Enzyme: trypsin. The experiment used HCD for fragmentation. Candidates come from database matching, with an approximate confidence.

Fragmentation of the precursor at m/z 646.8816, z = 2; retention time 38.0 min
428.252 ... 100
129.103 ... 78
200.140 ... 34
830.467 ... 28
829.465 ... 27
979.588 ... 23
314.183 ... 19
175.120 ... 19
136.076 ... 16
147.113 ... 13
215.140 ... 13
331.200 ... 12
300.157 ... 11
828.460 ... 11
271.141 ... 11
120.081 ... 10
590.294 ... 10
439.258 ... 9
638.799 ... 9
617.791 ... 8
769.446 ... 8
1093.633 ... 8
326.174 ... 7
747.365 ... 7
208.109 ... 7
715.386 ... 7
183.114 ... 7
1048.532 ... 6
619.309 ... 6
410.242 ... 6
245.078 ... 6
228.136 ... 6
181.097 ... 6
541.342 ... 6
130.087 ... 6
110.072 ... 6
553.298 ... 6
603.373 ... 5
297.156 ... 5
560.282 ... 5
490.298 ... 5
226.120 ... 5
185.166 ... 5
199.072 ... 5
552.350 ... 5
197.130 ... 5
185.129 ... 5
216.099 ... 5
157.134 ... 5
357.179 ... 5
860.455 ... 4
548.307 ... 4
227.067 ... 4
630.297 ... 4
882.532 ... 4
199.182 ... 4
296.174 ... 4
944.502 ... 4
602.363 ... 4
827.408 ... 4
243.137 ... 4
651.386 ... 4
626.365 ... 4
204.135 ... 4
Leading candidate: AKNPLDLLPPSK
Match probability: 99%
Also possible: none found
Formula: C59H101N15O17
Error: -1.0 ppm
Bond coverage: 8 of 11
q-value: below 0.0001
Measured neutral mass: 1291.749 Da
Peak labels: 129.103 y1-H2O, 130.087 y1-NH3, 147.113 y1, 183.114 b2-NH3, 200.140 b2, 296.174 b3-H2O, 297.156 b3-NH3, 314.183 b3, 326.174 internal PLD, 331.200 y3, 410.242 y4-H2O, 428.252 y4, 439.258 internal PLDL, 490.298 y9++, 541.342 y5, 602.363 y11-H2O++, 769.446 y7, 882.532 y8, 979.588 y9, 1093.633 y10